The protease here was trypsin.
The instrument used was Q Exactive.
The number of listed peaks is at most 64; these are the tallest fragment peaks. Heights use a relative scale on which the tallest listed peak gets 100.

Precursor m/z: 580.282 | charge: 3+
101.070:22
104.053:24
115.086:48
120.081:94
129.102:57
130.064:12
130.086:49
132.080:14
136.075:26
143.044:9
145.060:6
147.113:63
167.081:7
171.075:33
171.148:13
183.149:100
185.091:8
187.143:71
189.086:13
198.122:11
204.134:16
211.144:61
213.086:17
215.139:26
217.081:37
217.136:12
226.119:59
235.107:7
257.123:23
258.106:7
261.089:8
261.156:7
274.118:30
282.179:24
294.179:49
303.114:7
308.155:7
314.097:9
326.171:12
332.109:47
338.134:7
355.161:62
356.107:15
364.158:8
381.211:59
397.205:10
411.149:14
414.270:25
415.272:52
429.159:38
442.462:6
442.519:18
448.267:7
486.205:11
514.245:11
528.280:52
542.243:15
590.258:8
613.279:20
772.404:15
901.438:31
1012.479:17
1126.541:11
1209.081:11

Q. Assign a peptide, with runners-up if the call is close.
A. TDDPLAPQEMLFSFK (0.99)

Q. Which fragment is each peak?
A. 101.070 imm. Q; 104.053 imm. M; 120.081 imm. F; 129.102 y(1)-18; 130.086 y(1)-17; 147.113 y(1); 189.086 a(2); 217.081 b(2); 282.179 internal PLA; 294.179 y(2); 314.097 b(3)-18; 326.171 internal DPL; 332.109 b(3); 355.161 internal PQE; 381.211 y(3); 397.205 internal DPLA; 411.149 b(4)-18; 429.159 b(4); 514.245 a(5); 528.280 y(4); 542.243 b(5); 613.279 b(6); 772.404 y(6); 901.438 y(7); 1012.479 y(8)-17; 1126.541 y(9)

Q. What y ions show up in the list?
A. y1, y2, y3, y4, y6, y7 and y9.